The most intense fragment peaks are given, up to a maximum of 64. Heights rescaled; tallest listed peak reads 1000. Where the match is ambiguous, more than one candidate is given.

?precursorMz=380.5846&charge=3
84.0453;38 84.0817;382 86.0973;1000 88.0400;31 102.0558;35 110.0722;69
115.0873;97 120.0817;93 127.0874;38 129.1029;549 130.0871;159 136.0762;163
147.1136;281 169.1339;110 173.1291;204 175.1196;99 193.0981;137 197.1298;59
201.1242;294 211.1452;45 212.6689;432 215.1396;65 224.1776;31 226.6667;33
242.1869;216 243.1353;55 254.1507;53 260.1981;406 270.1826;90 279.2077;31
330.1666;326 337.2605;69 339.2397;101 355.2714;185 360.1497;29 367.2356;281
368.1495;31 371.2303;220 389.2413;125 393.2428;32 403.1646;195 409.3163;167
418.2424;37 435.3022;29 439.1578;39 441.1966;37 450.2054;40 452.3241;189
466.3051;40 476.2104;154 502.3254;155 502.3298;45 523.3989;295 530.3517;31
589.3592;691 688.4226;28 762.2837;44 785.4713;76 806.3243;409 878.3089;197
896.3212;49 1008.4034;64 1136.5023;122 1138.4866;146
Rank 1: LKIPVSLEIK
P(correct): 99%
Modified residues: none
Formula: C54H98N12O14
Calculated monoisotopic mass: 1138.7325 Da
Explained intensity: 62%
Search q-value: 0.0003
Taxon: Enterobacter cloacae
Neutral mass: 1138.732 Da
Explained peaks: imm(E-H2O) = 84.0453, imm(K-NH3) = 84.0817, imm(L/I) = 86.0973, imm(E) = 102.0558, y1-H2O = 129.1029, y1-NH3 = 130.0871, y1 = 147.1136, b3-H2O++ = 169.1339, int. SL-CO = 173.1291, int. PV = 197.1298, int. SL = 201.1242, int. IP = 211.1452, int. LE-CO = 215.1396, b2-H2O = 224.1776, b4++ = 226.6667, b2 = 242.1869, int. LE = 243.1353, y2 = 260.1981, int. SLE = 330.1666, b3-H2O = 337.2605, int. KIP = 339.2397, b3 = 355.2714, y3-H2O = 371.2303, y3 = 389.2413, y7++ = 393.2428, b4-NH3 = 435.3022, b4 = 452.3241, y4 = 502.3254, y5 = 589.3592, y6 = 688.4226, y7 = 785.4713

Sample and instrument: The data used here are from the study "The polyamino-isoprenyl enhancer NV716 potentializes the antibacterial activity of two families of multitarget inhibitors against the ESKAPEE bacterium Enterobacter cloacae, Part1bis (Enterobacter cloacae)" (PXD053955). organism=Enterobacter cloacae. The study tests whether the membrane-permeabilizing enhancer NV716 lets oxadiazolone (OX) and cyclipostin/cyclophostin (CyC) inhibitors act on Enterobacter cloacae. It identifies their protein targets by click-chemistry activity-based protein profiling. Cultures were treated with alkyne probes iBPyneOX or CyC32yne plus NV716, or DMSO plus NV716 as the control. Biotin-clicked proteins were enriched on streptavidin and compared by label-free quantification. The sample: strain: ATCC 23355; material: cell lysate; extract: streptavidin enrichment of click-labelled proteins. The proteins were cleaved with trypsin. Mass spectrometer used: Q Exactive Plus. The peak lists were processed by MaxQuant, which moves fragments of known charge to their 1+ m/z.